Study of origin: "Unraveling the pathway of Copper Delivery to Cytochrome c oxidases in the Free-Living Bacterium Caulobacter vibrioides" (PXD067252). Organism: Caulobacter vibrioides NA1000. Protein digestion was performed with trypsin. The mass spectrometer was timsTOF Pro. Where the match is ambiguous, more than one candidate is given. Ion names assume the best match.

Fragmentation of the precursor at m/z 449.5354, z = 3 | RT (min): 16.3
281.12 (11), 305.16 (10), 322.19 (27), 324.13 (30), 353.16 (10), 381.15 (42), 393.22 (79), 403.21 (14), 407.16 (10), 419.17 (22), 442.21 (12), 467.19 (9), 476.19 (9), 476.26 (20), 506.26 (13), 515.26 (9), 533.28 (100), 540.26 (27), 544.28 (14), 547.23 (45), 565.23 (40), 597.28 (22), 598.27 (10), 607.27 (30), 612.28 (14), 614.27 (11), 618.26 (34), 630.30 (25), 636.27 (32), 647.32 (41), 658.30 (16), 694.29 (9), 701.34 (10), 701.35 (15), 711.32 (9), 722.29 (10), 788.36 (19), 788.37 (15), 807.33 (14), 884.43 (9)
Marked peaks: 322.19 y2 +FR, 393.22 y3 +A, 540.26 y4 +M[Oxidation], 597.28 y5 +G, 711.32 y6 +N, 324.13 b3 +ADH, 381.15 b4 +G, 565.23 b6 +PS, 636.27 b7 +A, 807.33 b9 +NG, 305.16 y2-NH3, 476.26 y4-CH4SO, 533.28 y5-CH4SO, 647.32 y6-CH4SO, 694.29 y6-NH3, 547.23 b6-H2O, 618.26 b7-H2O, 353.16 a4, 407.16 DHGP internal
Sequence: ADHGPSANGM[Oxidation]AFR
Reliability: 99%
Mods: oxidation on M10
Monoisotopic mass: 1345.5833 Da
Error: +0.8 ppm
Intensity explained: 67%
Cleavages seen: 8 of 12
Source protein: 4-hydroxyphenylpyruvate dioxygenase (CCNA_02616, A0A0H3CB33)
Protein positions: 73-85
Protein's organism: Caulobacter vibrioides
Order not fixed by the main ion series: A1-H3, P5-S6, F12-R13